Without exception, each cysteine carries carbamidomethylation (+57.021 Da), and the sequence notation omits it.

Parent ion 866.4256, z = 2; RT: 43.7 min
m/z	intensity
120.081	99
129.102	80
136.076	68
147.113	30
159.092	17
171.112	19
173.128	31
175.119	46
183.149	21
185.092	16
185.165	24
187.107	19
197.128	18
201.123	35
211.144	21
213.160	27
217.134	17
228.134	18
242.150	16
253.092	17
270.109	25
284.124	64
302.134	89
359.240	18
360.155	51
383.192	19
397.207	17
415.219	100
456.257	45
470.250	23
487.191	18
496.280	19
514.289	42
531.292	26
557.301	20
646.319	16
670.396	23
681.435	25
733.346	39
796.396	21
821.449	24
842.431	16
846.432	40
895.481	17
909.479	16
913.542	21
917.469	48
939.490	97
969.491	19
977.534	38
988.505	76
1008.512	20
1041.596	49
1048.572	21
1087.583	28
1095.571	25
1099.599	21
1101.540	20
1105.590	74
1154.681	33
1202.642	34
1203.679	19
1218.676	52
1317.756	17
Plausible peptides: {"GDLPFDVAALSDGDLAR": "high"}
Formula: C75H118N20O27
Theoretical neutral mass: 1730.8475 Da
Mass error: -6.3 ppm
Bond coverage: 10 of 16
Order not fixed by the main ion series: G1-P4, F5-D6, G13-D14, L15-A16
Identified fragments:
175.12,y(1) +R
359.24,y(3) +LA
531.29,y(5) +GD
646.32,y(6) +D
733.35,y(7) +S
846.43,y(8) +L
917.47,y(9) +A
988.51,y(10) +A
1087.58,y(11) +V
383.19,b(4)
456.26,y(4)-18
242.15,int(VAA)
360.16,int(PFD)
120.08,Imm-F
Apparently also in the isolation window: DSVLVIGAGVTM[Oxidation]IEALK [z=2] - y(1) 147.11, b(3) 302.13, b(4) 415.22, b(5) 514.29, y(7) 821.45, y(9) 977.53, y(10) 1048.57, y(11) 1105.59, y(12) 1218.68

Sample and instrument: Organism of origin: Pocillopora acuta. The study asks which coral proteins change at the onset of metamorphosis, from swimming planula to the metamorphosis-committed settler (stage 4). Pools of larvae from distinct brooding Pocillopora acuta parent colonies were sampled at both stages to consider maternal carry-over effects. Sample conditions: material: whole larvae (pool of 10); time: stage 4 settler. The proteins underwent trypsin digestion. How were the spectra acquired? On Q Exactive HF, using HCD.